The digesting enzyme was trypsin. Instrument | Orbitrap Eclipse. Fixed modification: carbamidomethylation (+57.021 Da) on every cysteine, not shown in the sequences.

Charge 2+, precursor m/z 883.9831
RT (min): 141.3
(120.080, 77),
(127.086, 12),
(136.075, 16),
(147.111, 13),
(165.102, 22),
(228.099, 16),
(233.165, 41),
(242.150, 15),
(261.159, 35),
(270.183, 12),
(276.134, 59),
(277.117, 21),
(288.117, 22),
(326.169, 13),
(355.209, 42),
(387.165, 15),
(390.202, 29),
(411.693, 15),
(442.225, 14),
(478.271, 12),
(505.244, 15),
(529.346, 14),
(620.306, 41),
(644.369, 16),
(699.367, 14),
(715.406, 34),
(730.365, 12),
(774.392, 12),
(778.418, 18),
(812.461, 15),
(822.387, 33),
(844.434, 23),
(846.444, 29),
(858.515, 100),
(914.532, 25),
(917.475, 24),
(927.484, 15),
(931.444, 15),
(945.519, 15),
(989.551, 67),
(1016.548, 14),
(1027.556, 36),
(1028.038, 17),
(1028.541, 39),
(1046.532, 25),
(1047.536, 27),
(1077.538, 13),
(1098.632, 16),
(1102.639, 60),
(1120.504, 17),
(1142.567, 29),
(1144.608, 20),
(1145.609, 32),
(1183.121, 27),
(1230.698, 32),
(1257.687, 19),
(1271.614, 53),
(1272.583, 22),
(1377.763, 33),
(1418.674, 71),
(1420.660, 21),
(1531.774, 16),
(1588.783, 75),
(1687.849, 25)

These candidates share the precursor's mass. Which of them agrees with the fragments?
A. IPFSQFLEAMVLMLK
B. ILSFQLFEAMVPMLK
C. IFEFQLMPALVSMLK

Result: C, IFEFQLMPALVSMLK.

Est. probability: 0.99
Peak labels: 120.080 [immonium F], 147.111 [y1], 233.165 [a2], 261.159 [b2], 390.202 [b3], 478.271 [y4], 778.418 [b6], 858.515 [y8], 989.551 [y9], 1077.538 [b9], 1102.639 [y10], 1230.698 [y11], 1377.763 [y12]
Likely co-fragmented peptide: FQSSAVM[Oxidation]ALQEASEAYLVGLFEDTNLCAIHAK, charge 4, m/z 883.18; its peaks: 276.134 [b2], 355.209 [y3], 620.306 [b6], 1142.567 [y10], 1418.674 [y12], 1588.783 [y14], 1687.849 [y15]